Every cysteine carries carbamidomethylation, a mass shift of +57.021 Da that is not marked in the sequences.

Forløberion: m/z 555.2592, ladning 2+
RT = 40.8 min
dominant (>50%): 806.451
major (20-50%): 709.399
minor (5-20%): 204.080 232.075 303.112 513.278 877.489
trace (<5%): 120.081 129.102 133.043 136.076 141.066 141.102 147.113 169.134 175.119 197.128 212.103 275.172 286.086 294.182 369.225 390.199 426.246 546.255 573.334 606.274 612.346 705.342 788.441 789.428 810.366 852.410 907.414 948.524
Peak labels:
* 120.081 = immonium F
* 129.102 = y(1)-H2O
* 147.113 = y(1)
* 275.172 = y(3)
* 390.199 = y(4)
* 546.255 = precursor-H2O^2+
* 606.274 = y(6)
* 705.342 = y(7)
* 852.410 = y(8)
Proposed peptide: QEFVTDN[Deamidated]GAK (probable, 90%)
Molecular formula: C47H72N12O19 | Calculated monoisotopic mass: 1108.5037 Da | Intensity explained: 7% | Bonds covered: 6 of 9 | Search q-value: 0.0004 | Precursor neutral mass: 1108.504 Da | Residues whose order the peaks leave open: Q1-E2, T5-D6, G8-A9

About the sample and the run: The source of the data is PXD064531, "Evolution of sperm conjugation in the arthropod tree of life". Sample details: organism: Cuerna striata; material: spermatostyles (pooled from several males); extract: SDS-PAGE gel slice, in-gel tryptic digest; fraction: gel slice 2. The protein sample was treated with trypsin for digestion. For these measurements the instrument was Orbitrap Fusion Lumos.